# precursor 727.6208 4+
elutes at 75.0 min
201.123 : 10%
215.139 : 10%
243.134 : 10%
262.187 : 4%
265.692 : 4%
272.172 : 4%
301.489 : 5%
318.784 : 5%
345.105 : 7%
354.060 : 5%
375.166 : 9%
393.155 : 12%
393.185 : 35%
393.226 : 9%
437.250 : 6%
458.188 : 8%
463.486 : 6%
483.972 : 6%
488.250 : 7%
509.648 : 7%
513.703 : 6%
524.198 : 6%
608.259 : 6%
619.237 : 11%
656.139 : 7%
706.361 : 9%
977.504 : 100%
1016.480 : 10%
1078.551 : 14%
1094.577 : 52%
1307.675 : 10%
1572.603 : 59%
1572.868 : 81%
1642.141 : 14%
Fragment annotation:
| m/z | ion |
|---|---|
| 437.25 | y(3) |
| 977.50 | y(8) |
| 1078.55 | y(9) |
| 243.13 | b(2) |
| 215.14 | a(2) |
| 345.11 | internal-NDD |
| 375.17 | internal-PGGY |
| 458.19 | internal-LNDD |
| 488.25 | internal-PGGYL |
Proposed sequence: LEESPGGYLSILLNDDLTPKDEAYVR
Confidence in the match: 0.60
Observed mass: 2906.454 Da

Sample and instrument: This sample is of Schistosoma mansoni origin. Conditions of this sample: material: esophageal fragment; time: adult, 45 days after mouse infection. enzyme=trypsin.